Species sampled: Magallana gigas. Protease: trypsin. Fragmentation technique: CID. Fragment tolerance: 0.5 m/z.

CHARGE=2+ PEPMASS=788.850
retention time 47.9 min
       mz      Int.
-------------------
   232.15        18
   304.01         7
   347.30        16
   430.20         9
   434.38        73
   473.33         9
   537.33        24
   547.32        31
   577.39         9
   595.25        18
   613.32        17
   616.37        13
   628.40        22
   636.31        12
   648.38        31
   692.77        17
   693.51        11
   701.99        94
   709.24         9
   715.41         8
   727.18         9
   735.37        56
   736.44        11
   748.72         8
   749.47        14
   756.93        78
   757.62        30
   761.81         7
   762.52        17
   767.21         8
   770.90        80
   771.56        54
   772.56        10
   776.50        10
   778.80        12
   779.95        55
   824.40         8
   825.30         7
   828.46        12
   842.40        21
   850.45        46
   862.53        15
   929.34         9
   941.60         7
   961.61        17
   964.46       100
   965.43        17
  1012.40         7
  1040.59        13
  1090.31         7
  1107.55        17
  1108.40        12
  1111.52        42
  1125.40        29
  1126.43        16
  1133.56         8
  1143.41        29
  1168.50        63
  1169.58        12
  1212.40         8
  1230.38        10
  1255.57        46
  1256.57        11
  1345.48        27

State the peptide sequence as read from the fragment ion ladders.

With a charge of 2+, the precursor at m/z 788.850 amounts to 1575.685 Da as a neutral molecule.

y ions: C-terminus first, starting mass water plus a proton (19.018):
y2 232.15: +213.13 = perhaps G + R, or N + V (order unknown)
y3 347.30: +115.15 = D
y4 434.38: +87.08 = S
y5 547.32: +112.94 = L/I
y6 648.38: +101.06 = T
y7 735.37: +86.99 = S
y8 850.45: +115.08 = D
y9 964.46: +114.01 = N
y10 1111.52: +147.06 = F
y11 1168.50: +56.98 = G
y12 1255.57: +87.07 = S
End of the y ladder to MH+: 321.12 = a gap, left open

The b ladder begins at 1.007 (a proton) and is read from the N-terminus:
b? 613.32: +612.31 = a gap, left open
b? 727.18: +113.86 = N
b? 842.40: +115.22 = D
b? 929.34: +86.94 = S
b? 1143.41: +214.07 = perhaps D + V, or L/I + T (order unknown)
b? 1345.48: +202.07 = perhaps A + M, or C + V, or D + S, or T + T (order unknown)
Difference between MH+ less water and the last b ion: 213.20 = perhaps G + R, or N + V (order unknown)

These steps get as far as {321.12}SGFNDSTLSD{213.13}, leaving the gaps open. Leu and Ile weigh the same, so both are written L.

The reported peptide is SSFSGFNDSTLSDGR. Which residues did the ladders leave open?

Gap 321.12 -> SSF (321.132)
Gap 213.13 -> GR (213.123)
The peptide's calculated mass is 1575.680 Da.

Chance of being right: 99%
Annotated peaks: y9 = 964.46, y13^2 = 701.99, y4 = 434.38, y11 = 1168.50, y7 = 735.37, precursor-H2O^2 = 779.95, y12 = 1255.57, y8 = 850.45, y10 = 1111.52, y6 = 648.38, y5 = 547.32, b11 = 1143.41, b13 = 1345.48, y12^2 = 628.40, b8 = 842.40, b6-H2O = 595.25, y2 = 232.15, y9 13C = 965.43, b6 = 613.32, y3 = 347.30, y11 13C = 1169.58, y7 13C = 736.44, y12 13C = 1256.57, b7 = 727.18, b9 = 929.34, b7-H2O = 709.24, b8-H2O = 824.40, b12-H2O = 1212.40, b10-H2O = 1012.40, b3-H2O = 304.01